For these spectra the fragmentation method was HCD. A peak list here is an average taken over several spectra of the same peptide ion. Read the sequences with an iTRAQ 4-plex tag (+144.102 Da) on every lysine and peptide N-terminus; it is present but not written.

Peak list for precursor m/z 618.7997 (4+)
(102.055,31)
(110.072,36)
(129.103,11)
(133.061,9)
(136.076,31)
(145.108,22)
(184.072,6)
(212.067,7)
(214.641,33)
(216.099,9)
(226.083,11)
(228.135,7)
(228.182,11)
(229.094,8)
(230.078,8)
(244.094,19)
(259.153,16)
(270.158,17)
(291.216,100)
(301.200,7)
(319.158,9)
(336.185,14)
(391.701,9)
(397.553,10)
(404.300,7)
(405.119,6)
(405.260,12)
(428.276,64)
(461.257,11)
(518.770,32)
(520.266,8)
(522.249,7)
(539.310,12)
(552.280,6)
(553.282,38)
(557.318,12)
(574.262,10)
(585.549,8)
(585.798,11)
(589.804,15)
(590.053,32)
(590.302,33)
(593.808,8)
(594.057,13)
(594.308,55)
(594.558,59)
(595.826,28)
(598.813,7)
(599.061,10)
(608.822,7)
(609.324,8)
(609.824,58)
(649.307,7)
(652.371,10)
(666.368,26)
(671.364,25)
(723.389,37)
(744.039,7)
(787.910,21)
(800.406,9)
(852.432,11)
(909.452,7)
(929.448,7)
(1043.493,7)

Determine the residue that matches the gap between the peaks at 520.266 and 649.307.
The peaks are 129.041 apart, matching glutamate (E) with residue mass 129.043.

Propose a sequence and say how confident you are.
NFNEKDS[Phospho]LLNEENEHK
Estimated probability: 99%

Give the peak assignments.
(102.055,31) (E immonium)
(110.072,36) (H immonium)
(129.103,11) (unknown)
(133.061,9) (unknown)
(136.076,31) (unknown)
(145.108,22) (intact tag)
(184.072,6) (unknown)
(212.067,7) (unknown)
(214.641,33) (y2(2+))
(216.099,9) (int. NE-CO)
(226.083,11) (int. NE-H2O)
(228.135,7) (int. LN)
(228.182,11) (unknown)
(229.094,8) (unknown)
(230.078,8) (unknown)
(244.094,19) (int. NE)
(259.153,16) (b1)
(270.158,17) (y3-H2O(2+))
(291.216,100) (y1)
(301.200,7) (unknown)
(319.158,9) (unknown)
(336.185,14) (y4(2+))
(391.701,9) (y5-H2O(2+))
(397.553,10) (unknown)
(404.300,7) (unknown)
(405.119,6) (unknown)
(405.260,12) (unknown)
(428.276,64) (y2)
(461.257,11) (b5(2+))
(518.770,32) (b6(2+))
(520.266,8) (b3)
(522.249,7) (y7(2+))
(539.310,12) (y3-H2O)
(552.280,6) (unknown)
(553.282,38) (b7-H3PO4(2+))
(557.318,12) (y3)
(574.262,10) (unknown)
(585.549,8) (unknown)
(585.798,11) (unknown)
(589.804,15) (unknown)
(590.053,32) (unknown)
(590.302,33) (unknown)
(593.808,8) (unknown)
(594.057,13) (unknown)
(594.308,55) (precursor-H3PO4(4+))
(594.558,59) (precursor-H3PO4(4+) M+1)
(595.826,28) (unknown)
(598.813,7) (unknown)
(599.061,10) (unknown)
(608.822,7) (unknown)
(609.324,8) (unknown)
(609.824,58) (b8-H3PO4(2+))
(649.307,7) (b4)
(652.371,10) (unknown)
(666.368,26) (b9-H3PO4(2+))
(671.364,25) (y4)
(723.389,37) (b10-H3PO4(2+))
(744.039,7) (unknown)
(787.910,21) (b11-H3PO4(2+))
(800.406,9) (y5)
(852.432,11) (b12-H3PO4(2+))
(909.452,7) (b13-H3PO4(2+))
(929.448,7) (y6)
(1043.493,7) (y7)